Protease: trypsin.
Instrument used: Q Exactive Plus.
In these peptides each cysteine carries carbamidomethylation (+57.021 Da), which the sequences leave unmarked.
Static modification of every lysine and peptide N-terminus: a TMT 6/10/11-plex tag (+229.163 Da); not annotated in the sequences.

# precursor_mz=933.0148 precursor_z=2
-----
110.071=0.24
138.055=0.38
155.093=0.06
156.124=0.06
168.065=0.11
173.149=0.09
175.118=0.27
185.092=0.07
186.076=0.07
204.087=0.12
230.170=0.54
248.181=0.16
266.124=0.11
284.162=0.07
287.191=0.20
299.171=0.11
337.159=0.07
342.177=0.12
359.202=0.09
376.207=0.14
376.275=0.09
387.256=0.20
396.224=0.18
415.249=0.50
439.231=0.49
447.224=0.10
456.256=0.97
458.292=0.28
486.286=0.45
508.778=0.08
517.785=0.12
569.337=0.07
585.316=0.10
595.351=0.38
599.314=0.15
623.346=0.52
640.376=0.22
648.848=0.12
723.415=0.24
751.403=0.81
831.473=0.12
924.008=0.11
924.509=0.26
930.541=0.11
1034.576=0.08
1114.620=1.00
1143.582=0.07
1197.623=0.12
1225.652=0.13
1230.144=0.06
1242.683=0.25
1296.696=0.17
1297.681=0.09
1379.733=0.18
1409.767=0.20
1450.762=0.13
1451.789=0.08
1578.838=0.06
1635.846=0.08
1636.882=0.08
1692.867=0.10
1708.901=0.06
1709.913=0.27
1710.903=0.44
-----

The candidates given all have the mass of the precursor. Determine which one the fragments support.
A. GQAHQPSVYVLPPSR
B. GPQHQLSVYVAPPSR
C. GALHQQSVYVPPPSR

Answer: A
b and y ions matched in the spectrum: 22 for A, 6 for B and 6 for C.

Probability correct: 0.99
Ions assigned:
110.071 → imm H
175.118 → y1
185.092 → int. PS
230.170 → cleaved tag
266.124 → int. HQ
284.162 → int. PSV
287.191 → b1
337.159 → int. QAH
342.177 → y3-NH3
359.202 → y3
387.256 → a2
415.249 → b2
439.231 → y4-NH3
447.224 → int. PSVY
456.256 → y4
458.292 → a3
486.286 → b3
508.778 → b8-H2O++
517.785 → b8++
569.337 → y5
595.351 → a4
599.314 → b9++
623.346 → b4
648.848 → b10++
751.403 → b5
831.473 → y7
924.008 → prec-H2O++
924.509 → prec-NH3++
930.541 → y8
1114.620 → y10
1197.623 → b9
1225.652 → y11-NH3
1242.683 → y11
1296.696 → b10
1379.733 → y12
1409.767 → b11
1450.762 → y13
1578.838 → y14